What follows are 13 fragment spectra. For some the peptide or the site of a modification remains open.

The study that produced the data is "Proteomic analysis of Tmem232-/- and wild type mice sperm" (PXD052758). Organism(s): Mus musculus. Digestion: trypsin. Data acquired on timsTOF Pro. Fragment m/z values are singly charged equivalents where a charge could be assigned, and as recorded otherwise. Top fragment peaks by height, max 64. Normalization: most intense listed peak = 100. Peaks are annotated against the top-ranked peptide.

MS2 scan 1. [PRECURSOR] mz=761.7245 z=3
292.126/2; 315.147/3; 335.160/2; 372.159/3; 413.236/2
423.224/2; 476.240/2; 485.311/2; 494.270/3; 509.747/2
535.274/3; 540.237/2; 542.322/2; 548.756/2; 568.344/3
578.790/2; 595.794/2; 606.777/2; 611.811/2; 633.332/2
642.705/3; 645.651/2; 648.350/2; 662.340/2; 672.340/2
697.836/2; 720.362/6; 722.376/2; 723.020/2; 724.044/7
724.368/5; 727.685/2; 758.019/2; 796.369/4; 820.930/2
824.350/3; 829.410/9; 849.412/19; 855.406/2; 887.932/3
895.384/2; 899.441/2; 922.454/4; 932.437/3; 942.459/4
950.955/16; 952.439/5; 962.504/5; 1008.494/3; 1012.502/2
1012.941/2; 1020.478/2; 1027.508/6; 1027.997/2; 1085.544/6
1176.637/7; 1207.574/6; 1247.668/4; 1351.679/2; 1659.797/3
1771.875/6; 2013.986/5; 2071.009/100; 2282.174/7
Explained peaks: none
Ranking: no peptide assigned

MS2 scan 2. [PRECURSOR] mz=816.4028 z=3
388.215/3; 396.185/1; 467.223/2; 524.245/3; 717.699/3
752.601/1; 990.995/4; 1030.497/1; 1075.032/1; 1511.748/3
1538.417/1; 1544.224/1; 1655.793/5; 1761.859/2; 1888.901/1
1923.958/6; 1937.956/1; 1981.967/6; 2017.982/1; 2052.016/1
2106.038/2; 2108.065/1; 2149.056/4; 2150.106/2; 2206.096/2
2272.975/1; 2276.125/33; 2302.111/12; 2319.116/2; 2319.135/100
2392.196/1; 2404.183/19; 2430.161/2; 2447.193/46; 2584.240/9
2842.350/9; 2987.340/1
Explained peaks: none
Ranking: none found

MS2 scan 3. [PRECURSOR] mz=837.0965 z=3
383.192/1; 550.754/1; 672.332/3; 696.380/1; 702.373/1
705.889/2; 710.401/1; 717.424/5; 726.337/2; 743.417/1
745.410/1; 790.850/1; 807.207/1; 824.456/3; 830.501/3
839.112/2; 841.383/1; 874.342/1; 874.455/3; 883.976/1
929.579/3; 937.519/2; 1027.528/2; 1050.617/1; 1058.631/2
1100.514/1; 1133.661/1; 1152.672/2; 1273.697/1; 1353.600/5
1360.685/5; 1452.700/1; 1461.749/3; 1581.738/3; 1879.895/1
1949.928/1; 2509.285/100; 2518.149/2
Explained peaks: 2509.29 is precursor | 717.42 is y(7) | 830.50 is y(8) | 929.58 is y(9) | 1058.63 is y(10) | 726.34 is b(12)^2 | 874.34 is b(7) | 1100.51 is b(9) | 1879.90 is b(16) | 550.75 is b(9)^2 | 1949.93 is b(17)-NH3 | 790.85 is b(13)^2 | 696.38 is y(13)-H2O^2
Ranking:
- GNREC[Carbamidomethyl]EQILHDVEVLSSLALAR (good, 90%)

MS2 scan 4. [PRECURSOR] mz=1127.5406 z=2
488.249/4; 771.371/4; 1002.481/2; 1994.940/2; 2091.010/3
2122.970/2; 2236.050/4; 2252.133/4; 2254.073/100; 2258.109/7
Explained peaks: 2254.07 is precursor | 488.25 is y(4) | 771.37 is y(7) | 2091.01 is y(20) | 1994.94 is b(19) | 2122.97 is b(20)
Ranking:
- YPPGGTPLEVNKDDPGEPMQL (good, 90%)

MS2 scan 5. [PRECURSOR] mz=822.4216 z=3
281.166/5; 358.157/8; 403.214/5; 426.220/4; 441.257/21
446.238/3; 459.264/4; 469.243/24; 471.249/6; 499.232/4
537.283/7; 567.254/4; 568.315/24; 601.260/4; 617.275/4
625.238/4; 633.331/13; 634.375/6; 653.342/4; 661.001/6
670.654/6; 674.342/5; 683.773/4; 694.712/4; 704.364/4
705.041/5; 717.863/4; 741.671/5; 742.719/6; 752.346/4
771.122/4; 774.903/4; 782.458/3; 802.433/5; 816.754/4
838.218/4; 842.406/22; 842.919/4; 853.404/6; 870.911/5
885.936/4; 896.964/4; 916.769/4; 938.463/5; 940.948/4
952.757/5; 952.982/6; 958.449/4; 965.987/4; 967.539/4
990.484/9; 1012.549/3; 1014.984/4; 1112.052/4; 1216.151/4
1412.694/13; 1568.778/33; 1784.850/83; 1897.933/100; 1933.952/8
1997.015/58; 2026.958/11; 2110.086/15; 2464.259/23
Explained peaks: 1897.93 is y(17) | 1784.85 is y(16) | 1997.02 is y(18) | 1568.78 is y(14) | 469.24 is b(4) | 568.32 is b(5) | 842.41 is y(15)^2 | 2110.09 is y(19) | 1412.69 is y(12) | 990.48 is y(18)-NH3^2 | 537.28 is y(9)^2 | 952.98 is b(17)^2 | 674.34 is y(6) | 802.43 is y(7) | 816.75 is precursor-NH3^3 | 774.90 is b(14)^2 | 940.95 is y(17)-NH3^2 | 1112.05 is y(20)-H2O^2 | 446.24 is y(4) | 782.46 is b(7)
Ranking:
- [Gln->pyro-Glu]-QLMIVITDGVSHDRDKLDEAAR (firm, 99%)

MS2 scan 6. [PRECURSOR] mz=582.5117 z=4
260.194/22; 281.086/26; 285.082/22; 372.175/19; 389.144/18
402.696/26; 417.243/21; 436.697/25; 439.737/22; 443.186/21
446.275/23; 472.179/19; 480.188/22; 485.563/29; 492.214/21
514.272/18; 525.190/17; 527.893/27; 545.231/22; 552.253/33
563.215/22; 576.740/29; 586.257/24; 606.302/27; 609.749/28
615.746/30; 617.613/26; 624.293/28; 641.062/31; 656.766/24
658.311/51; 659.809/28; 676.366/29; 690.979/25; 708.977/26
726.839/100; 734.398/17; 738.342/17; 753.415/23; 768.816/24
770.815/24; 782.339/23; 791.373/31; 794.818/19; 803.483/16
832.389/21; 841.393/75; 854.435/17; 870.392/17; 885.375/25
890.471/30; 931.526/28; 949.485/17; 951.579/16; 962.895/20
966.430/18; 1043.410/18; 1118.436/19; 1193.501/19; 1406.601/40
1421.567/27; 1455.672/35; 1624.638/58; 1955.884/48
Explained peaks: 726.84 is y(12)^2 | 841.39 is y(14)^2 | 658.31 is y(11)^2 | 890.47 is y(7) | 446.28 is y(3) | 782.34 is y(13)-NH3^2 | 260.19 is y(2) | 832.39 is y(14)-H2O^2 | 389.14 is int(WDS) | 514.27 is y(8)^2
Ranking:
- AWDSWTQHC[Carbamidomethyl]AGHDLSEWLK (good, 90%)

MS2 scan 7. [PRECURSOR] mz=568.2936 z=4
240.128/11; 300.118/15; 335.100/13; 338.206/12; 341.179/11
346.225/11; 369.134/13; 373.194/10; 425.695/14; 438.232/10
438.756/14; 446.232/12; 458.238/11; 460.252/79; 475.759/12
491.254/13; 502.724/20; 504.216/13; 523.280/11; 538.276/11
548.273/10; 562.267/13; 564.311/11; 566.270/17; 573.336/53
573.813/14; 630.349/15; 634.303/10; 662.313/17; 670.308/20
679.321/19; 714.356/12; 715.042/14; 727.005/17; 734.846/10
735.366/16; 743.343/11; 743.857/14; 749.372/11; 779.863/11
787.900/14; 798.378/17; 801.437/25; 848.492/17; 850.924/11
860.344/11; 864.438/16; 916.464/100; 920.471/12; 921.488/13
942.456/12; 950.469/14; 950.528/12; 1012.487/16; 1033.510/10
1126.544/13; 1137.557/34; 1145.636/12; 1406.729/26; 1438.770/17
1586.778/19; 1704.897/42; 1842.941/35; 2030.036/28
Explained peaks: 916.46 is y(8) | 460.25 is y(4) | 573.34 is y(5) | 1704.90 is y(15) | 1406.73 is y(12) | 801.44 is y(7) | 566.27 is b(4) | 864.44 is b(7) | 735.37 is b(12)^2 | 787.90 is y(14)-NH3^2 | 921.49 is y(16)^2 | 1145.64 is y(10) | 538.28 is a(4) | 564.31 is y(10)-H2O^2
Ranking:
- IEWHLNAFNTKDEVIDAVR (good, 90%)

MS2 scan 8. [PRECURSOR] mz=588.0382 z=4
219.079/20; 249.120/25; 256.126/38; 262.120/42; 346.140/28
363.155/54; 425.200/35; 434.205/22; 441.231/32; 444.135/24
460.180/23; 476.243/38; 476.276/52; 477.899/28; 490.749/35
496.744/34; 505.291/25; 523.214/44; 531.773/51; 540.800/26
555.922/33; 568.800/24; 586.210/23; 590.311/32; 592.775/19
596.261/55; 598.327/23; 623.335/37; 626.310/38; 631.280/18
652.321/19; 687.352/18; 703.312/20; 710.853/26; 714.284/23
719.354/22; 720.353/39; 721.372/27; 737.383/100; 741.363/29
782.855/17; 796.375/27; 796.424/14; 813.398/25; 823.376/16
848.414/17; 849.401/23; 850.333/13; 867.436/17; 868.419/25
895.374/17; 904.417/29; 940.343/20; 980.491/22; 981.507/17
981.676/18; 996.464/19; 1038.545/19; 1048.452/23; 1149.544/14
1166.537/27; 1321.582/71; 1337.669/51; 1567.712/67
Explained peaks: 737.38 is y(6) | 476.28 is y(4) | 720.35 is y(6)-NH3 | 256.13 is b(7)^3 | 623.34 is y(5) | 425.20 is b(8)-H2O^2 | 490.75 is b(9)^2 | 849.40 is b(8)-H2O | 434.21 is b(8)^2 | 980.49 is b(9) | 996.46 is y(8)-NH3 | 848.41 is y(7)-H2O
Ranking:
- AVASHYHTIVQEFENFDTLK (good, 90%)

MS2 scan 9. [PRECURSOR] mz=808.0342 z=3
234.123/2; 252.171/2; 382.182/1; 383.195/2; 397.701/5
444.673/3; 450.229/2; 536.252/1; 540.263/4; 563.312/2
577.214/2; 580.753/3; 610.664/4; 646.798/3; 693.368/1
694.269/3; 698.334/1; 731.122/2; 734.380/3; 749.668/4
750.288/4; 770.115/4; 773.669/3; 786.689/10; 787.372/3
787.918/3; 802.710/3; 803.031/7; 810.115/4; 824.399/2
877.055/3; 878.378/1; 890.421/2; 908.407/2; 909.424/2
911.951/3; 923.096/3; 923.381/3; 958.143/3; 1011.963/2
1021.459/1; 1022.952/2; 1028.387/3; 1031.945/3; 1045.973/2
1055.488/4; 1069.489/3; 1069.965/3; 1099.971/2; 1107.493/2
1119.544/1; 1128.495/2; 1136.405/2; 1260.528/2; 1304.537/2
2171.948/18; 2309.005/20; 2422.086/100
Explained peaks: 2422.09 is precursor | 2309.01 is y(19) | 2171.95 is y(18) | 1128.50 is b(9) | 450.23 is y(4) | 563.31 is y(5) | 890.42 is y(8)-H2O | 1011.96 is y(17)-H2O^2 | 1021.46 is b(17)-H2O^2
Ranking:
- LHMDM[Oxidation]ENLQEEKDTEISSTR (tentative, 60%)
- LHM[Oxidation]DMENLQEEKDTEISSTR (speculative, 25%)

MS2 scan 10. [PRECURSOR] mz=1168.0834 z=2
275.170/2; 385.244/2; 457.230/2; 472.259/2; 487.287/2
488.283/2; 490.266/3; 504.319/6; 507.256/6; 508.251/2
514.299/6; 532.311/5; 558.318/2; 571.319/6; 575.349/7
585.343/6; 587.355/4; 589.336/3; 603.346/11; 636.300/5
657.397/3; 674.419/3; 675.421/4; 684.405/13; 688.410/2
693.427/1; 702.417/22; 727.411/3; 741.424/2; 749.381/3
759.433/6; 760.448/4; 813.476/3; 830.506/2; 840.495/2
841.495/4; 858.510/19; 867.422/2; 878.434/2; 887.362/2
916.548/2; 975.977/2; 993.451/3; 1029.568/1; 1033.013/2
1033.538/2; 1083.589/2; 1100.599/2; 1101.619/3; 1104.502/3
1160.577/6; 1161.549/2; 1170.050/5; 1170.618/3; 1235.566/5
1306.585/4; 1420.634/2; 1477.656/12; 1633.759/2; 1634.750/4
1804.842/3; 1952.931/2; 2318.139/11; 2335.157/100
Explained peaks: 2335.16 is precursor | 702.42 is b(7) | 858.51 is b(9) | 684.41 is b(7)-H2O | 1477.66 is y(14) | 603.35 is b(6) | 575.35 is a(6) | 507.26 is y(5) | 759.43 is b(8) | 585.34 is b(6)-H2O | 504.32 is a(5) | 514.30 is b(5)-H2O | 636.30 is y(6) | 532.31 is b(5) | 1235.57 is y(11) | 1634.75 is y(16) iso1 | 1306.59 is y(12) | 674.42 is a(7) | 993.45 is y(9) | 1104.50 is y(10)-NH3 | 749.38 is y(7) | 1100.60 is b(12) | 830.51 is a(9) | 1633.76 is y(16) | 385.24 is b(4) | 975.98 is y(19)^2 | 1420.63 is y(13) | 741.42 is b(8)-H2O | 1083.59 is b(12)-NH3 | 878.43 is y(8) | 840.50 is b(9)-H2O | 275.17 is y(3) | 1029.57 is b(11)
Ranking:
- GITIFAVGVGNANQDELETMAGK (firm, 99%)

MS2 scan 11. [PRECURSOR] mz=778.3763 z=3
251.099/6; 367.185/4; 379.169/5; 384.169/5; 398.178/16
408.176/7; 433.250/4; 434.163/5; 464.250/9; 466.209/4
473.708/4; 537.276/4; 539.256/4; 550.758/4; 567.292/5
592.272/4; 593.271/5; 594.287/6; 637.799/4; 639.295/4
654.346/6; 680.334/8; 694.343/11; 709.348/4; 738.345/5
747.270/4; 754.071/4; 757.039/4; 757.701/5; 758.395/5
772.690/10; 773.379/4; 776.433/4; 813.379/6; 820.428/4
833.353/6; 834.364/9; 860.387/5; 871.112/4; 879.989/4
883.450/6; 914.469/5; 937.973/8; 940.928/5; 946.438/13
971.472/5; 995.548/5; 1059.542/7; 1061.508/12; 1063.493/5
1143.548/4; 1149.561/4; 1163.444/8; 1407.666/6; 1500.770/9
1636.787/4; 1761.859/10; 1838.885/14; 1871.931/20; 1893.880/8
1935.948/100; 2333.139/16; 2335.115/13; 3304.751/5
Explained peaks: 1935.95 is y(17) | 1871.93 is y(17)-CH4SO | 398.18 is b(3) | 1838.89 is y(16) | 946.44 is y(7) | 1061.51 is y(18)^2 | 694.34 is b(13)^2 | 772.69 is precursor-NH3^3 | 1500.77 is b(14) | 1059.54 is y(8) | 833.35 is y(6) | 813.38 is y(14)^2 | 379.17 is y(3) | 757.04 is precursor-CH4SO^3 | 637.80 is b(12)^2 | 550.76 is b(10)-H2O^2
Ranking:
- NPWPNVDAHSGVLLQYYGM[Oxidation]R (good, 90%)

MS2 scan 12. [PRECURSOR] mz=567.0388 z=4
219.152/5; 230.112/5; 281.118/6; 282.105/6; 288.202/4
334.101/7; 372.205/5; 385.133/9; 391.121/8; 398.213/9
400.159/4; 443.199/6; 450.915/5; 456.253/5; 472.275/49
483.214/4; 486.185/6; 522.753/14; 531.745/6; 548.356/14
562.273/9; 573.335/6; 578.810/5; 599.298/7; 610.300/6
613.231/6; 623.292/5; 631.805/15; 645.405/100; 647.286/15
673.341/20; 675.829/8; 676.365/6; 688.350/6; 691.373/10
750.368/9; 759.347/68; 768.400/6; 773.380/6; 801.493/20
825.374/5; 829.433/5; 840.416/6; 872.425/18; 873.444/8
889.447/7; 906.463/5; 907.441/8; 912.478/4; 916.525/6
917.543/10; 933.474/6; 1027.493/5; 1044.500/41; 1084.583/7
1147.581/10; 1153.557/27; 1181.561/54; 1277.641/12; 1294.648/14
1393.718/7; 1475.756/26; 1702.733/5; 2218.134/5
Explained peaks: 759.35 is y(7) | 1181.56 is b(10) | 472.28 is y(4) | 1044.50 is b(9) | 1153.56 is a(10) | 872.43 is y(8) | 647.29 is b(6) | 522.75 is b(9)^2 | 1294.65 is b(11) | 385.13 is int(GDDP) | 907.44 is b(8) | 1084.58 is y(10) | 1393.72 is b(12) | 443.20 is b(4) | 688.35 is b(12)-H2O^2 | 829.43 is y(15)-H2O^2
Ranking:
- HTGFFGLFHHIVLGDDPEVK (good, 90%)

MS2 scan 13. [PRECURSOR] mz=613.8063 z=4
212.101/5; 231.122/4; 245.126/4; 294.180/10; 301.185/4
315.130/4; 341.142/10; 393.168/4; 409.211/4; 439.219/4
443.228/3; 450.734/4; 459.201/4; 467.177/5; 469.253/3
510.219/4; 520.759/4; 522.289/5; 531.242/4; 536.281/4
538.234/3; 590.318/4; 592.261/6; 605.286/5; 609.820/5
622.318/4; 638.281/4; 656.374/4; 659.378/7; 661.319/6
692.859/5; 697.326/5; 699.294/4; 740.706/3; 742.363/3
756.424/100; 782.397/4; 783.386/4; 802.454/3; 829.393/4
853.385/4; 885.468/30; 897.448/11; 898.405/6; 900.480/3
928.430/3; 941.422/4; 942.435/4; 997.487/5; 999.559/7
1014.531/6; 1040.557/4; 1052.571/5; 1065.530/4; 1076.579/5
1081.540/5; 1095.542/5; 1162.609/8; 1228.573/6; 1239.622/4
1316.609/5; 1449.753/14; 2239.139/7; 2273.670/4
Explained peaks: 1449.75 is y(12) | 341.14 is b(3)-H2O | 294.18 is y(2) | 522.29 is y(4) | 212.10 is b(2)-H2O | 510.22 is b(5)-NH3 | 1239.62 is y(10) | 409.21 is y(3) | 941.42 is y(7)
Ranking:
- QTEPATSKC[Carbamidomethyl]PIGKLC[Carbamidomethyl]C[Carbamidomethyl]VLDFK (good, 90%)